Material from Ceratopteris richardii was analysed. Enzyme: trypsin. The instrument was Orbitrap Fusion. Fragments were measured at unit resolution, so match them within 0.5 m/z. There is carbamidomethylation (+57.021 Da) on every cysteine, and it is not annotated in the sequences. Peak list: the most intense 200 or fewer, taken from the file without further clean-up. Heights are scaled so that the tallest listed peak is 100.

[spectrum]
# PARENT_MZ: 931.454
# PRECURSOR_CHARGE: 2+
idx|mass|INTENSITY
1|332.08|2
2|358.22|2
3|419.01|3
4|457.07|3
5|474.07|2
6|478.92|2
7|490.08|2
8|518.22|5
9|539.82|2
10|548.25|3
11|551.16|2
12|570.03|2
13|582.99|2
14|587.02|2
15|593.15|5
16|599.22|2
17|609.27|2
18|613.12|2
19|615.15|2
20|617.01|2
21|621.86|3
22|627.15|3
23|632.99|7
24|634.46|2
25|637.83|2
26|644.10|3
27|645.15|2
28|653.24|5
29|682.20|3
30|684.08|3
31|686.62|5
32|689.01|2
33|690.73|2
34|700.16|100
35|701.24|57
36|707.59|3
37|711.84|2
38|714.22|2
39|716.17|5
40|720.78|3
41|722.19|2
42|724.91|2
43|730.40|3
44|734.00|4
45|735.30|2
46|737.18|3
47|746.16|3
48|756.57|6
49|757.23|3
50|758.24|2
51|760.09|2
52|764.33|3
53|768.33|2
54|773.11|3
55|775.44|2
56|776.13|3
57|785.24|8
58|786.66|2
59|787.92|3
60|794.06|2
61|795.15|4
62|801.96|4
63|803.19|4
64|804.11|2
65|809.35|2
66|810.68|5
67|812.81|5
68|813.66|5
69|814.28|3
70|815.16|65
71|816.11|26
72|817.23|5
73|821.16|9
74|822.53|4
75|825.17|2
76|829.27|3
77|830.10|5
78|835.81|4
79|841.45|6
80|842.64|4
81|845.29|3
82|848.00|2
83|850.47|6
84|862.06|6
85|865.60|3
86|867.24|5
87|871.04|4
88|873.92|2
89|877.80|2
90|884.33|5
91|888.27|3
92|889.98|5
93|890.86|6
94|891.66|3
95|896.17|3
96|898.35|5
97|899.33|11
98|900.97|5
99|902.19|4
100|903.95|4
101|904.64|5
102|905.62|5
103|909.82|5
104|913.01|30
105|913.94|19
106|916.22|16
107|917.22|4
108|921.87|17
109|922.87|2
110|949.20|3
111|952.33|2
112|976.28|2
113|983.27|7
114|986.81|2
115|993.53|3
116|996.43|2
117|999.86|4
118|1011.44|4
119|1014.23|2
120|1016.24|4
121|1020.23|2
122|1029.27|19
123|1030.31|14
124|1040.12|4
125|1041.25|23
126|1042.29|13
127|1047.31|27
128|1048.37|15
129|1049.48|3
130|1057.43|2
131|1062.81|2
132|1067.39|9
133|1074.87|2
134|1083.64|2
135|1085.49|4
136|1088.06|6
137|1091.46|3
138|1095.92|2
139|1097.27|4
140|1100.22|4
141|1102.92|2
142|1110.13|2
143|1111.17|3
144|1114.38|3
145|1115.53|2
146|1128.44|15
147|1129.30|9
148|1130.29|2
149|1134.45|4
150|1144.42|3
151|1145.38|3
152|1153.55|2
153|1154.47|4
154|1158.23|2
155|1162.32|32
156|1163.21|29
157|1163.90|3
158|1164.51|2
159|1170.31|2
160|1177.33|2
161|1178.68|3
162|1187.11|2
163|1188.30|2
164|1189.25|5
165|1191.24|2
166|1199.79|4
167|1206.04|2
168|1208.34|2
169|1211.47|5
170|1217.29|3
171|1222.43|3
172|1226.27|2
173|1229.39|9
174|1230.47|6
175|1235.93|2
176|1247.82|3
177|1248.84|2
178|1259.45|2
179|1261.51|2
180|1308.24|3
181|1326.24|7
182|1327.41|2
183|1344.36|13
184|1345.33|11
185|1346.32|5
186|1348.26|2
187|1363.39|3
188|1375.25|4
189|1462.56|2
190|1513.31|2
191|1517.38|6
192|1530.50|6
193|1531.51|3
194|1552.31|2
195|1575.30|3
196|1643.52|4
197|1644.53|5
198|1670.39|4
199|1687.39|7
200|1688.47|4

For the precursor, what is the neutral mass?
(m/z − 1.00728) × 2 = 1860.893 Da.

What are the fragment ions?
457.07	y4-NH3
474.07	y4
490.08	a4
632.99	b5
700.16	y6
701.24	y6 isotope
716.17	b6-H2O
803.19	b7-H2O
804.11	b7-H2O isotope
815.16	y7
816.11	y7 isotope
821.16	b7
916.22	b8-H2O
917.22	b8-H2O isotope
1029.27	b9-H2O
1030.31	b9-H2O isotope
1041.25	y9
1042.29	y9 isotope
1047.31	b9
1048.37	b9 isotope
1128.44	y10
1129.30	y10 isotope
1144.42	b10-H2O
1162.32	b10
1163.21	b10 isotope
1229.39	y11
1230.47	y11 isotope
1259.45	b11
1344.36	y12
1345.33	y12 isotope
1530.50	y13
1531.51	y13 isotope

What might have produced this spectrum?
{"AM(+15.99)LWDTSLLDPEEGIR": 0.99}

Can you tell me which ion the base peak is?
The signal at m/z 700.16 is annotated y6: the last 6 residues (PEEGIR), charge 1+.